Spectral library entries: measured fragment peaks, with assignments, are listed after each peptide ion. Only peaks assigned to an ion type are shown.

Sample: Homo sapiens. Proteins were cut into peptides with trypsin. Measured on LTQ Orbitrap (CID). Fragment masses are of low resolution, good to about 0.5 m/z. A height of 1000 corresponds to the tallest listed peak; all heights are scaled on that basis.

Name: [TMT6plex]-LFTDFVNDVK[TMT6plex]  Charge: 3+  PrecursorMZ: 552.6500
[352.6, 157] "y4++",[376.2, 835] "y1+"
[377.1, 102] "y1+ isotope",[402.3, 26] "y5++"
[427.2, 32] "b5++",[475.3, 223] "y2+"
[476.8, 575] "b6++",[490.2, 19] "b2+"
[533.9, 105] "b7++",[546.7, 107] "precursor-H2O+++"
[572.3, 36] "y3-H2O+",[582.5, 47] "b8-H2O++"
[590.3, 151] "y3+",[591.3, 500] "b3+ or b8++"
[632.1, 131] "b9-H2O++",[641.0, 1000] "b9++"
[704.3, 198] "y4+",[705.4, 36] "y4+ isotope"
[706.2, 45] "b4+",[853.4, 217] "b5+"
[854.4, 76] "b5+ isotope",[952.5, 194] "b6+"
[953.5, 110] "b6+ isotope",[1181.5, 52] "b8+"
[1182.5, 29] "b8+ isotope"
Confidence in the match: almost certain, 99%

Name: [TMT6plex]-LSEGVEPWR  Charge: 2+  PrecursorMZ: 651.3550
[343.3, 96] "b1+",[430.2, 52] "b2+"
[441.1, 126] "y3-NH3+",[458.2, 644] "y3+"
[459.1, 90] "y3+ isotope",[559.3, 231] "b3+"
[616.3, 78] "b4+",[642.2, 99] "precursor-H2O++"
[687.4, 61] "a5+",[715.3, 162] "b5+"
[743.3, 244] "y6+",[816.4, 98] "a6+"
[844.6, 1000] "b6+",[872.3, 57] "y7+"
[959.5, 248] "y8+",[960.5, 53] "y8+ isotope"
[1127.5, 86] "b8+"
Confidence in the match: almost certain, 99%

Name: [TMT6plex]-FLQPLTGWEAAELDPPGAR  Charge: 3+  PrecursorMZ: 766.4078
[497.2, 1000] "y5+",[498.3, 245] "y5+ isotope"
[586.8, 48] "b8++",[612.3, 273] "y6+"
[613.4, 82] "y6+ isotope",[618.3, 304] "b3+"
[619.3, 106] "b3+ isotope",[651.6, 104] "b9++"
[687.1, 272] "b10++",[722.7, 399] "b11++"
[725.3, 102] "y7+",[726.5, 59] "y7+ isotope"
[787.3, 593] "b12++",[828.5, 88] "b5+"
[829.5, 44] "b5+ isotope",[843.8, 376] "b13++"
[854.3, 79] "y8+",[901.3, 99] "b14++"
[925.4, 40] "y9+",[929.5, 63] "b6+"
[949.7, 59] "b15++",[986.6, 41] "b7+"
[1172.6, 79] "b8+",[1301.7, 48] "b9+"
Confidence in the match: almost certain, 99%